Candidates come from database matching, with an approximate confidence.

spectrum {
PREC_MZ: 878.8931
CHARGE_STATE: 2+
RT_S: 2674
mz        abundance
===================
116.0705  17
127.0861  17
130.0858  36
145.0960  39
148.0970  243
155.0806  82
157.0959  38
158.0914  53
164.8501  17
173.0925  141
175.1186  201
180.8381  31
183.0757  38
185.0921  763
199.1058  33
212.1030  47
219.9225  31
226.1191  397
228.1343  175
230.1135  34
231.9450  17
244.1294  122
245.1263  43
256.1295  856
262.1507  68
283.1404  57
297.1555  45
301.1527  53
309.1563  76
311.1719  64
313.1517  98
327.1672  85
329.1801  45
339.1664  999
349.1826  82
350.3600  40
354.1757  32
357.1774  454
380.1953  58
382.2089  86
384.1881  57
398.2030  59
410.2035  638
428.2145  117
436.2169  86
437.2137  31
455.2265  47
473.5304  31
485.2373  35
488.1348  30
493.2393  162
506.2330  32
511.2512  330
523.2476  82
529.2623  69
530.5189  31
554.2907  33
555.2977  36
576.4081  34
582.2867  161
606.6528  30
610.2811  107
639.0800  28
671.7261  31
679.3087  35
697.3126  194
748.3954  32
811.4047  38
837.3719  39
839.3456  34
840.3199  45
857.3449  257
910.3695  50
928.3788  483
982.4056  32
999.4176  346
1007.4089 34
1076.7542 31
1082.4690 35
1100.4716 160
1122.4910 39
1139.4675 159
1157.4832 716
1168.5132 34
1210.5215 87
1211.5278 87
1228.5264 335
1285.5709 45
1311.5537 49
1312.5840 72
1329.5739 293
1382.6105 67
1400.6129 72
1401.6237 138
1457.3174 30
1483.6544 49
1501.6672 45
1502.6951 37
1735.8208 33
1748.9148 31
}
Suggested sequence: (ac)-AAATATAGTAAC(cam)SSSSSSR, 99%
Error: +1.3 ppm
Intensity explained: 80%
Bond coverage: 17 of 18
Protein: CDK5 and ABL1 enzyme substrate 1 (Cables1, Q9ESJ1)
Position in protein: 2-20
Order taken from the database: A1-A2
Ions assigned: int. AT-CO 145.10, int. AT-H2O 155.08, a2 157.10, y1-NH3 158.09, int. AT 173.09, y1 175.12, b2 185.09, int. TAG-H2O 212.10, int. AAT-H2O 226.12, a3 228.13, int. TAG 230.11, int. AAT 244.13, y2-NH3 245.13, b3 256.13, y2 262.15, int. ATAG 301.15, a4 329.18, b4-H2O 339.17, y3 349.18, b4 357.18, b5-H2O 410.20, b5 428.21, y4 436.22, b6-H2O 511.25, y5 523.25, b6 529.26, b7-H2O 582.29, y6 610.28, y7-H2O 679.31, y7 697.31, b10-H2O 811.40, y8-NH3 840.32, y8 857.34, y9-H2O 910.37, y9 928.38, y10 999.42, y11 1100.47, y12-H2O 1139.47, y12 1157.48, y13-H2O 1210.52, y13-H2O isotope 1211.53, y13 1228.53, y14-H2O 1311.55, y14 1329.57, y15-H2O 1382.61, y15 1400.61, y16-H2O 1483.65, y16 1501.67

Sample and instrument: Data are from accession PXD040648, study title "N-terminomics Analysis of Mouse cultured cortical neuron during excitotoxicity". Sample: Mus musculus. Recorded for this sample: strain: C57BL/6; material: primary cortical neurons (embryonic, 7 days in vitro); medium: neurobasal medium with B27; extract: N-terminal peptide enrichment (TAILS); fraction: fraction 1. Cleavage enzyme: trypsin. Run on LTQ Orbitrap, fragmented with HCD.